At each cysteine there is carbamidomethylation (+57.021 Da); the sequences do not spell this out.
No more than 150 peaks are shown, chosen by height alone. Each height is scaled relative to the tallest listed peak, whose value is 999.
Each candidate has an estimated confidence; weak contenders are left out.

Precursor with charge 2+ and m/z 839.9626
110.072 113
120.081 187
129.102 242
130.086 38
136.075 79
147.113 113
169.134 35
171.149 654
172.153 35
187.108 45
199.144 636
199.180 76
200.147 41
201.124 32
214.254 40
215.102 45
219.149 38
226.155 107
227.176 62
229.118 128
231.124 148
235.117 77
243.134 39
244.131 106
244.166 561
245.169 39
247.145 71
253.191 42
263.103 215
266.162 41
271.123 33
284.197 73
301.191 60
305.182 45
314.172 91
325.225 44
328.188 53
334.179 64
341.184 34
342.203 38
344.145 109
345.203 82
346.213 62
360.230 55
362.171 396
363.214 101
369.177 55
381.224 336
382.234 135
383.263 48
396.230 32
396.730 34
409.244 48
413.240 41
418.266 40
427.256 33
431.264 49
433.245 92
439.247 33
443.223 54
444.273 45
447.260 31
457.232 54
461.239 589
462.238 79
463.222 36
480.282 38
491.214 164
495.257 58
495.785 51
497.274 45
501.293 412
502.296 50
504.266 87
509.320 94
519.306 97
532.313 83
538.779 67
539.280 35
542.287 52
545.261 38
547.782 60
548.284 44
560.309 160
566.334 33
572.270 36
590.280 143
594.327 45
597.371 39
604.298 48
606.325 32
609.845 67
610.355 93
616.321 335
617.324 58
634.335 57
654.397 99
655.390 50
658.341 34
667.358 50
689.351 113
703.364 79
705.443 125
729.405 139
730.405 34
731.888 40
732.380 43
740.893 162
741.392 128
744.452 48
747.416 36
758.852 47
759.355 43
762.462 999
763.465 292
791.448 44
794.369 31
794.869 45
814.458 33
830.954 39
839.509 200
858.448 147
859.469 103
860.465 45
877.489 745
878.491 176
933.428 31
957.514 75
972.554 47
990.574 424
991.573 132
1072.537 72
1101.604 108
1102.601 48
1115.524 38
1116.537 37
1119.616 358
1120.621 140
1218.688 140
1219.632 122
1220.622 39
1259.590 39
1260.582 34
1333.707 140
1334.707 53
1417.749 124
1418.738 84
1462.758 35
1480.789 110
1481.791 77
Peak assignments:
imm H: 110.072
imm F: 120.081
y(1)-18: 129.102
y(1)-17: 130.086
y(1): 147.113
a(2): 171.149
a(2) M+1: 172.153
internal-DV-28: 187.108
b(2): 199.144
b(2) M+1: 200.147
internal-VE-28: 201.124
internal-DV: 215.102
internal-VF-28: 219.149
y(2)-18: 226.155
internal-VE: 229.118
internal-HP: 235.117
internal-EL: 243.134
y(2): 244.166
y(2) M+1: 245.169
internal-VF: 247.145
internal-FD: 263.103
internal-KH: 266.162
internal-PVK: 325.225
internal-VEL: 342.203
internal-DVE: 344.145
b(3): 346.213
internal-VFD: 362.171
y(3)-18: 363.214
internal-N(+0.98)GPV: 369.177
y(3): 381.224
a(4): 433.245
y(8)^2+: 439.247
internal-DVEL: 457.232
b(4): 461.239
b(4) M+1: 462.238
internal-FDVE: 491.214
y(4): 509.320
a(5): 532.313
b(5): 560.309
y(11)^2+: 609.845
y(12)^2+: 667.358
b(6): 689.351
y(6): 705.443
y(13)-18^2+: 731.888
y(13)-17^2+: 732.380
y(13)^2+: 740.893
y(13)^2+ M+1: 741.392
y(7): 762.462
y(7) M+1: 763.465
parent-18^2+: 830.954
y(8): 877.489
y(8) M+1: 878.491
y(9): 990.574
y(9) M+1: 991.573
y(10)-18: 1101.604
y(10)-18 M+1: 1102.601
y(10): 1119.616
y(10) M+1: 1120.621
y(11): 1218.688
y(12): 1333.707
y(12) M+1: 1334.707
b(13)-18: 1417.749
y(13)-18: 1462.758
y(13): 1480.789
y(13) M+1: 1481.791
Shortlist: {"VVFDVELN(+0.98)GPVKHPK": 0.99}
Mods: deamidation on N8
Chemical formula: C78H123N19O22
Theoretical neutral mass: 1677.9090 Da
Precursor error: +1.0 ppm
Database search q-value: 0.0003
From protein: YceI-like domain protein (HCBAA847_0086, A0AAI8QF86)
Position in protein: 124-138

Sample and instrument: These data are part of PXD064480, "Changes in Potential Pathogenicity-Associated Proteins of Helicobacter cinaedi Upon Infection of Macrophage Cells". Species: Helicobacter cinaedi CCUG 18818 = ATCC BAA-847. Recorded for this sample: strain: ATCC BAA-847. Proteins were proteolysed with trypsin. Mass spectrometer: Q Exactive HF.